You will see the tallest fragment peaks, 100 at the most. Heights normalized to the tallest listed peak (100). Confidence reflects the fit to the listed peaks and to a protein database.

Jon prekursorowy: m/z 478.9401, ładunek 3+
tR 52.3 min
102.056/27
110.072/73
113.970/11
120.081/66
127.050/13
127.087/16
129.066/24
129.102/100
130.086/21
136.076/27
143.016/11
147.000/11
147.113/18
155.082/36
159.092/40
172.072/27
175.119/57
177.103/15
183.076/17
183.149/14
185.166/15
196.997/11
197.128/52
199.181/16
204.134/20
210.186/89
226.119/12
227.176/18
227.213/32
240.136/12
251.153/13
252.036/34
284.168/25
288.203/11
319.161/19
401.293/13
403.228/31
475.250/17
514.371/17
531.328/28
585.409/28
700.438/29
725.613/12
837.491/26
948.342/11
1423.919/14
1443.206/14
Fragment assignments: 102.056: a1; 110.072: imm(H); 175.119: y1; 183.076: b2-18; 288.203: y2; 401.293: y3; 514.371: y4; 585.409: y5; 700.438: y6; 837.491: y7
Leading candidate: EAGNLLHDALIIR
Match confidence: secure, 99%
Modified residues: none
Calculated monoisotopic mass: 1433.7991 Da
Cleavages seen: 7 of 12
Neutral mass: 1433.798 Da
Order not shown by the fragments: E1-L6

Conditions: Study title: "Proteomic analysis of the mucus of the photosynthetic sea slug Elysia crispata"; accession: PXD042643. The sample derives from Elysia crispata. Mucus extracted in Tris/urea/SDS buffer, reduced, alkylated, acetone-precipitated; SDS-PAGE, in-gel trypsin digestion; nanoLC (EASY-Spray C18, 120 min gradient) on Q Exactive Orbitrap MS/MS. The protease here was trypsin. Mass spectrometer: Q Exactive. Fragmentation method: HCD.